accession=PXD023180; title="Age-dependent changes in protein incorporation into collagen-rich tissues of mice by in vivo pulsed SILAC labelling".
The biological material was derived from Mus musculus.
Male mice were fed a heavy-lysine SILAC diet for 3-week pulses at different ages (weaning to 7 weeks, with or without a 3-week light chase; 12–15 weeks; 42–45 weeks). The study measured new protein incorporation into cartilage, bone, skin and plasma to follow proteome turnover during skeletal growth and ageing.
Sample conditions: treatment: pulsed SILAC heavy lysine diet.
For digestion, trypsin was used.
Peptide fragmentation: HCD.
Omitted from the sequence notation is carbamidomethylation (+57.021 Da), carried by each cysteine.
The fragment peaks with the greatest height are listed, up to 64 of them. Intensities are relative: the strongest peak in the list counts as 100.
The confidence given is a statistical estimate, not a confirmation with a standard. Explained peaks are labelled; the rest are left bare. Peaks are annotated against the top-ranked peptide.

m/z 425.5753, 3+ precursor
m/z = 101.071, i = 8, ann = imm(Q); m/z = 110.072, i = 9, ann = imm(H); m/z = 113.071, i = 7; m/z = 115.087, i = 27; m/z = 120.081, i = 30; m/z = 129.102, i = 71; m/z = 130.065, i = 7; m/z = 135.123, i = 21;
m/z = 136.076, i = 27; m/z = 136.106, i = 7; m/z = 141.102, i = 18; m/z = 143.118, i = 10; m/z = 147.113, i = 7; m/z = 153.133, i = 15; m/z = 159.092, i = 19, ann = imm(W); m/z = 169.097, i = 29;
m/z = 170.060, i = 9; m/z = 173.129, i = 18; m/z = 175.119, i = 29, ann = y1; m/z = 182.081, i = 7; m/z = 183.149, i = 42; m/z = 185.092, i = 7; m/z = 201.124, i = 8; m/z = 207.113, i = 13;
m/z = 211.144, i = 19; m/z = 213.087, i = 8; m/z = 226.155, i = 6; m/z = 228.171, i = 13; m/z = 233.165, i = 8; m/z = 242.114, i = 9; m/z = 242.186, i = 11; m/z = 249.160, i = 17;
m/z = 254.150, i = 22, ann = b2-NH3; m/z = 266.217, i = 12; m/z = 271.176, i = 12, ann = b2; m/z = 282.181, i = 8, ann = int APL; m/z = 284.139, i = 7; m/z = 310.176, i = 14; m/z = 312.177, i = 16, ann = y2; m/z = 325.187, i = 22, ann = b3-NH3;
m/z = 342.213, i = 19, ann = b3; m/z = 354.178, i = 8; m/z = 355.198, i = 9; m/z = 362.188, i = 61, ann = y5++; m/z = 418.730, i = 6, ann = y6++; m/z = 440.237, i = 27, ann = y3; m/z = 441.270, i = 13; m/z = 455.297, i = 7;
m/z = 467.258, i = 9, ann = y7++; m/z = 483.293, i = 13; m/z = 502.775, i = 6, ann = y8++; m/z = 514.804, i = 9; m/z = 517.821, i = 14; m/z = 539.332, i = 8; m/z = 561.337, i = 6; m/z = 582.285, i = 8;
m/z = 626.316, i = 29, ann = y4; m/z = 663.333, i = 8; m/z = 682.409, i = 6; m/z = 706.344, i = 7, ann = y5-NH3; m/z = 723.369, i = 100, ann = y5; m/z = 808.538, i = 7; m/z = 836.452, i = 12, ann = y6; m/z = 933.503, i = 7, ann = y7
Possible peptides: {"LR(+0.98)APLPWQHR": "90%"}
Modified residues: citrullination on R2
Mass error: -0.2 ppm
Explained intensity: 41%
Bond coverage: 8 of 9
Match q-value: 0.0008
Protein match: Basement membrane-specific heparan sulfate proteoglycan core protein (Hspg2, Q05793)
Protein positions: 2569-2578
Species: Mus musculus
Order taken from the database: L1-R2